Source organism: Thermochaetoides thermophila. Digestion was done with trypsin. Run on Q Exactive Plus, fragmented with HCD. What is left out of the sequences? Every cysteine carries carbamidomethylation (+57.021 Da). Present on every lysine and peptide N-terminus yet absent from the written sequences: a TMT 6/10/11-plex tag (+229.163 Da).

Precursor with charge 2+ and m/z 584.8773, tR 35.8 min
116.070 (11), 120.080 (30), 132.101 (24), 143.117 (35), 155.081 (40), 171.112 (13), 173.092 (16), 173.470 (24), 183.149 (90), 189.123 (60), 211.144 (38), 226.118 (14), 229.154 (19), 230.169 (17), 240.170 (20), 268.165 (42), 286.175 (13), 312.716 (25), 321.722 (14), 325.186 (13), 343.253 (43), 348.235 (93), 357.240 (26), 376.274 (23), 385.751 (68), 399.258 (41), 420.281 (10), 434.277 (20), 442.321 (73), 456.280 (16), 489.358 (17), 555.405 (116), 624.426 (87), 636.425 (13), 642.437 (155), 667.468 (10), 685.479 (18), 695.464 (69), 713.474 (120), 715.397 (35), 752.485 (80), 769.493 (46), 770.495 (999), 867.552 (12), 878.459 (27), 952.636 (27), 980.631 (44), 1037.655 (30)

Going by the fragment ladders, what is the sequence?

The neutral mass is 1167.740 Da for the 2+ precursor at m/z 584.8773.

y series (read from the C-terminus; start 19.018, water plus a proton):
y1 132.101: +113.083 = L/I
y2 189.123: +57.022 = G
y4 399.258: +210.135 = a gap that fits L/I + P (order open)
y5 456.280: +57.022 = G
Gap from the last y ion to MH+: 712.47 = a gap that this step does not resolve

b series, read from the N-terminus, beginning at a proton (1.007):
b1 343.253: +342.246 = L/I with the terminal +229.16
b2 442.321: +99.068 = V
b3 555.405: +113.084 = L/I
b4 642.437: +87.032 = S
b5 713.474: +71.037 = A
b6 770.495: +57.021 = G
b7 867.552: +97.057 = P
b8 980.631: +113.079 = L/I
b9 1037.655: +57.024 = G
Gap between the last b ion and the whole peptide (MH+, less water): 113.08 = L/I

Peptide matched to the spectrum: LVLSAGPLGL, computed mass 1167.743 Da. These steps cannot tell L from I.

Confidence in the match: 99%
Peak assignments:
  132.101 y1 +L
  189.123 y2 +G
  399.258 y4 +PL
  456.280 y5 +G
  343.253 b1 +L
  442.321 b2 +V
  555.405 b3 +L
  642.437 b4 +S
  713.474 b5 +A
  770.495 b6 +G
  867.552 b7 +P
  980.631 b8 +L
  1037.655 b9 +G
  171.112 y2-H2O
  624.426 b4-H2O
  695.464 b5-H2O
  752.485 b6-H2O
  685.479 a5
  952.636 a8
  155.081 internal-GP
  183.149 internal-PL-CO
  211.144 internal-PL
  226.118 internal-AGP
  268.165 internal-GPL
  325.186 internal-GPLG
  230.169 cleaved tag